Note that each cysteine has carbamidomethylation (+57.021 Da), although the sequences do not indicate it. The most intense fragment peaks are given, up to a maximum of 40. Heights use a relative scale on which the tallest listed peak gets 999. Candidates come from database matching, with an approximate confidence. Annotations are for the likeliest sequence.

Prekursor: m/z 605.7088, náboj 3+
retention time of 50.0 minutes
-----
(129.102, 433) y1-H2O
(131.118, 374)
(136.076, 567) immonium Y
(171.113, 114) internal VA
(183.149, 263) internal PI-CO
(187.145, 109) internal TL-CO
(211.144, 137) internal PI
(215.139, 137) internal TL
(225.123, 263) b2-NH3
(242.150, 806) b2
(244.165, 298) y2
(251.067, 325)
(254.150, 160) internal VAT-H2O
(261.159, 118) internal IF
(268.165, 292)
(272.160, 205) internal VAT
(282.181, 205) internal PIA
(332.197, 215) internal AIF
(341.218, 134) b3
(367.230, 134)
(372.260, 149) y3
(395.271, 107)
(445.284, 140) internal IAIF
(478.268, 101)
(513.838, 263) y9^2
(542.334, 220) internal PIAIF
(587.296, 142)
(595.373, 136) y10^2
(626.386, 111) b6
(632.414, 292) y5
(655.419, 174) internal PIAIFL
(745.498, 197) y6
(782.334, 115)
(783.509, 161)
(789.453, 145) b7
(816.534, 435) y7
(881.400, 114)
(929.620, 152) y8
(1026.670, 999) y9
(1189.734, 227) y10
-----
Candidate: LQVATLYPIAIFLKPK (almost certain, 99%)
Molecular formula: C90H147N19O20; Monoisotopic mass: 1814.1070 Da; Precursor mass error: -1.3 ppm; Matched intensity: 81%; Bonds covered: 10 of 15; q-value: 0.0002

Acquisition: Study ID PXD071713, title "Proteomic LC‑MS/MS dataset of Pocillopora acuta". The specimen is from Pocillopora acuta. Recorded for this sample: material: whole larvae (pool of 10); time: stage 4 settler. Proteolysis: trypsin. Fragmentation by HCD; spectra measured on Q Exactive HF.